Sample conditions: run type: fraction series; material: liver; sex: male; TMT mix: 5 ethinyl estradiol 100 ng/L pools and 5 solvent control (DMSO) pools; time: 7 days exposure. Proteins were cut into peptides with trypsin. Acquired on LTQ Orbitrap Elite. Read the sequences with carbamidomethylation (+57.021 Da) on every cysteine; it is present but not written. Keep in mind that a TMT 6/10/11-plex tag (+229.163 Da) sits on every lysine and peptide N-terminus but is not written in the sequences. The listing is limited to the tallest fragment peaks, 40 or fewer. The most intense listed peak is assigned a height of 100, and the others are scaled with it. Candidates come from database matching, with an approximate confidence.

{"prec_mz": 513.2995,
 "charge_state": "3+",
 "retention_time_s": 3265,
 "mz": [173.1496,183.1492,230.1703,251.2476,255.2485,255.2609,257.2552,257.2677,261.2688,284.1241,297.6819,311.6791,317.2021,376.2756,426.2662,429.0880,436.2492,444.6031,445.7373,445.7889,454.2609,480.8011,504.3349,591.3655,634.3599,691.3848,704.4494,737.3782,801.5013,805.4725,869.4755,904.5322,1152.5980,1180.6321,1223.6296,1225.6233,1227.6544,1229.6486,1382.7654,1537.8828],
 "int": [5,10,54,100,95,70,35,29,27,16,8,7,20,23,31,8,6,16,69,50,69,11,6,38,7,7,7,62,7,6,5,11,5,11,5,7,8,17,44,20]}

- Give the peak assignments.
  [(376.2756, "y1"), (504.3349, "y2"), (591.3655, "y3"), (704.4494, "y4"), (801.5013, "y5"), (317.2021, "b1"), (454.2609, "b2"), (311.6791, "b4++"), (737.3782, "b5"), (436.2492, "b2-H2O"), (426.2662, "a2"), (1537.8828, "parent"), (284.1241, "int PAD"), (230.1703, "intact tag")]

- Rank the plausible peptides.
  SHPADPISQK, strong

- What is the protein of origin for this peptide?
  Glutamine--tRNA ligase (A0A3Q2GI66), residues 95 to 104 (other genes whose proteins hold it: 2).